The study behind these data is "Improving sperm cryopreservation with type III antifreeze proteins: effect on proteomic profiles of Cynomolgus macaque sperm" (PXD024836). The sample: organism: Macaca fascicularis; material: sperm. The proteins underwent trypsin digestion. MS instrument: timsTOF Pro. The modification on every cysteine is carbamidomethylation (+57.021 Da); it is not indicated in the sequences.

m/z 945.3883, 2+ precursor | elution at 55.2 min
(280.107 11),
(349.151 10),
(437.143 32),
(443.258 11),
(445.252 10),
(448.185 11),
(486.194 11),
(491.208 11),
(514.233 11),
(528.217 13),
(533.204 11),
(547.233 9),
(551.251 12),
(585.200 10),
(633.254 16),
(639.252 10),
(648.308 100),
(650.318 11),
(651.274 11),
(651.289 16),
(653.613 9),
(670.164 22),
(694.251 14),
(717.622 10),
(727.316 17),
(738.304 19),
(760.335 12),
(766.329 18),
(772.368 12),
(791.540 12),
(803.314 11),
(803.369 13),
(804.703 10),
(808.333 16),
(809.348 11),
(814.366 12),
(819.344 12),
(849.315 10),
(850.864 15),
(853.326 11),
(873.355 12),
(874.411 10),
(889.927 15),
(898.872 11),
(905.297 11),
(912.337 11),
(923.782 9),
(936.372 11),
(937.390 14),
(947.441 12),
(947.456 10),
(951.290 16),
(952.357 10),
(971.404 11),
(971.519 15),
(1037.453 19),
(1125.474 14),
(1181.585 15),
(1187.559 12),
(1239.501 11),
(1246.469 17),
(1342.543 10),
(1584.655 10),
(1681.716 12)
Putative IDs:
* FCELTDSTQCPGTSMR, probable
Modifications: only the fixed ones
Chemical formula: C75H120N22O29S3
Precursor error: -7.0 ppm
Cleavages seen: 6 of 15
Neutral mass: 1888.762 Da
Termini: one end was not made by the enzyme
Order not shown by the fragments: F1-E3, L4-T5, D6-S7, T8-Q9, G12-R16
Labelled peaks:
648.31,y6
437.14,b3
1037.45,y9
727.32,y13++
633.25,b5-H2O
808.33,y7
551.25,y5
280.11,a2
853.33,b7
1239.50,y11
651.27,b5
936.37,precursor-H2O++